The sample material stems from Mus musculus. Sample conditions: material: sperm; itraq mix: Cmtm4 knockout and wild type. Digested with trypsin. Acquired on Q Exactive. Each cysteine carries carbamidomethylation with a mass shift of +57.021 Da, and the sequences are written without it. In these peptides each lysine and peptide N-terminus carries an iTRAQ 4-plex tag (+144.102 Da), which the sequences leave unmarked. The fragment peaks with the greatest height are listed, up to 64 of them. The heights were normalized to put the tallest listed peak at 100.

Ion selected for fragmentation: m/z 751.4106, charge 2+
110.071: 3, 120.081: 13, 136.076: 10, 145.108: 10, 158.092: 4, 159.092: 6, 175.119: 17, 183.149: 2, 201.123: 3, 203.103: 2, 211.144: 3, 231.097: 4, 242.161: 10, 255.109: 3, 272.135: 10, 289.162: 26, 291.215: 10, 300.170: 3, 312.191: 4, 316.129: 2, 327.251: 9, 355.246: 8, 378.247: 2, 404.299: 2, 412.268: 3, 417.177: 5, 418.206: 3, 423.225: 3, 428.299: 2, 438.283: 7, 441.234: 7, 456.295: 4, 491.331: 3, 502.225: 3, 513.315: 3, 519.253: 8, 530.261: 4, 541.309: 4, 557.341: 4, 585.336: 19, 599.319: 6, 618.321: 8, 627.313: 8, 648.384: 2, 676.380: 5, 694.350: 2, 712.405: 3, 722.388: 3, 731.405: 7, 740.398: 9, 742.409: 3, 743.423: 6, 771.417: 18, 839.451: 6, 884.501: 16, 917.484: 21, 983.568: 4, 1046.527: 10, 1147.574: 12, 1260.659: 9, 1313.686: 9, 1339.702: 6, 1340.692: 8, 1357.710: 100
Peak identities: 145.108 = intact tag, 158.092 = y1-17, 159.092 = immonium W, 175.119 = y1, 201.123 = int VT, 203.103 = int TE-28, 231.097 = int TE, 242.161 = b1, 272.135 = y2-17, 289.162 = y2, 300.170 = int WL, 316.129 = int EW, 327.251 = a2, 355.246 = b2, 417.177 = int TEW, 418.206 = y3, 428.299 = a3, 438.283 = b3-18, 456.295 = b3, 502.225 = y4-17, 519.253 = y4, 530.261 = int LTEW, 557.341 = a4, 585.336 = b4, 618.321 = y5, 731.405 = y6, 742.409 = parent-18^2+, 743.423 = a5, 771.417 = b5, 884.501 = b6, 917.484 = y7, 983.568 = b7, 1046.527 = y8, 1147.574 = y9, 1260.659 = y10
Peptide matches:
1) PLTEWLVTENR [99%]
Modifications: only the fixed ones; Chemical formula: C65[13C]3H108N17[15N]O20; Calculated mass: 1500.8058 Da; Share of listed intensity explained: 54%; Bonds covered: 10 of 10; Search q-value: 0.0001; Observed mass: 1500.807 Da; Residues whose order the peaks leave open: none